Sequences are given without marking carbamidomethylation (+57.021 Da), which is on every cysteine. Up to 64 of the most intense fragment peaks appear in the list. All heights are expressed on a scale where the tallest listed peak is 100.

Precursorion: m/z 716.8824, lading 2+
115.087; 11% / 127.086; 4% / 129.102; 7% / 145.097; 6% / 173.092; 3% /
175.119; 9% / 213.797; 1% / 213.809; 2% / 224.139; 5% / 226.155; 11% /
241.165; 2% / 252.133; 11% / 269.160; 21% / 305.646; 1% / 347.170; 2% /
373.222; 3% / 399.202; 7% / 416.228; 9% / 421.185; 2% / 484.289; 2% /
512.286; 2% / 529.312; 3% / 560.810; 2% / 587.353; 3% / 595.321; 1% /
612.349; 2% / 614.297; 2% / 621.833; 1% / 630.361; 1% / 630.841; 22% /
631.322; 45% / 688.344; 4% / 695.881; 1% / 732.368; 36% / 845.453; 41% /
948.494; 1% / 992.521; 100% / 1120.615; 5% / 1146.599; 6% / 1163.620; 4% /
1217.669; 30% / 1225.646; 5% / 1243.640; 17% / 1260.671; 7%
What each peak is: y8 at 992.52; y5 at 631.32; y7 at 845.45; y6 at 732.37; y10++ at 630.84; int PK[+43.0058] at 269.16; y10-NH3 at 1243.64; b3-H2O at 252.13; int PK[+43.0058]F at 416.23; y1 at 175.12; y10 at 1260.67; a2 at 145.10; y9-NH3 at 1146.60; y9 at 1163.62; int PK[+43.0058]FL at 529.31; b2 at 173.09; y5-NH3 at 614.30; int PK[+43.0058]-CO at 241.17; y3 at 421.19; int PK[+43.0058]FLT at 630.36; y10-H2O++ at 621.83
Best match: TAPK[+43.0058]FLTPLMDR (high, 90%)
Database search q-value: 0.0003
Protein match: Myosin-binding protein C, fast-type (Mybpc2, Q5XKE0)
Taxon: Mus musculus
Order not shown by the fragments: T1-A2, P8-L9, M10-D11

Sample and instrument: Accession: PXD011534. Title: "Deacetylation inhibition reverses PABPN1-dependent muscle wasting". Sample species: Mus musculus. The study asks how reduced PABPN1 levels cause muscle wasting by comparing proteome and acetylome of mouse muscles expressing shRNA against PABPN1 with control muscles. Acetylated peptides were enriched with anti-acetyl-lysine beads and analysed alongside total proteomes. Recorded for this sample: genotype: PABPN1 knockdown (shRNA); extract: acetyl-lysine peptide enrichment. Proteins were digested with trypsin. Data were collected on Q Exactive.